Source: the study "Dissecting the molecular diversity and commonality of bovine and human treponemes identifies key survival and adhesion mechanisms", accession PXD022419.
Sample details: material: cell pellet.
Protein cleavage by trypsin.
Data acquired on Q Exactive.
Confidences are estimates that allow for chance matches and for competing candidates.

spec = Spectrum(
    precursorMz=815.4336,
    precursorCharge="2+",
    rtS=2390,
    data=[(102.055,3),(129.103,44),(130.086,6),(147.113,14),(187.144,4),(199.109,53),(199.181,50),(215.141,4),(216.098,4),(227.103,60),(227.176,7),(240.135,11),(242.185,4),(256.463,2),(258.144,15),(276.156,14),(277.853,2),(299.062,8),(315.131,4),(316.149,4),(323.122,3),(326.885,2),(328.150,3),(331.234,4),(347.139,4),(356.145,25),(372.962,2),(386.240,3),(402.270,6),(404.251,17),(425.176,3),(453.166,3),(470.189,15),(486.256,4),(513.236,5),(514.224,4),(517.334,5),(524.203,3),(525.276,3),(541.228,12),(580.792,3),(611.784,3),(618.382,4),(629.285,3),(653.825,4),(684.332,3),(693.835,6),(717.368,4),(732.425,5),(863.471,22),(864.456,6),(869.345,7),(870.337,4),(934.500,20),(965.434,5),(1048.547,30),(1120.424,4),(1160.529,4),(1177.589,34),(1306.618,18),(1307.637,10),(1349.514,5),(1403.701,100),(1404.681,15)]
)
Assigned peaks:
immonium E 102.055
y1-H2O 129.103
y1-NH3 130.086
y1 147.113
int TL-CO 187.144
int PE-CO 199.109
a2 199.181
int TL 215.141
int NT 216.098
int PE 227.103
b2 227.176
int LK 242.185
y2-H2O 258.144
y2 276.156
int ENA 315.131
int MNT 347.139
int PEE 356.145
y3-H2O 386.240
y3 404.251
int PEEN 470.189
y4 517.334
int PEENA 541.228
y5 618.382
y11++ 653.825
y12-NH3++ 693.835
y6 732.425
y7 863.471
y8 934.500
y9 1048.547
y10 1177.589
Peptide matches: {"ILPEENAMNTLKEK": "99%"}
Mods: none; Chemical formula: C70H120N18O24S; Monoisotopic mass: 1628.8444 Da; Mass error: +5.1 ppm; Bond coverage: 12 of 13; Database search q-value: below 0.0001; Precursor neutral mass: 1628.853 Da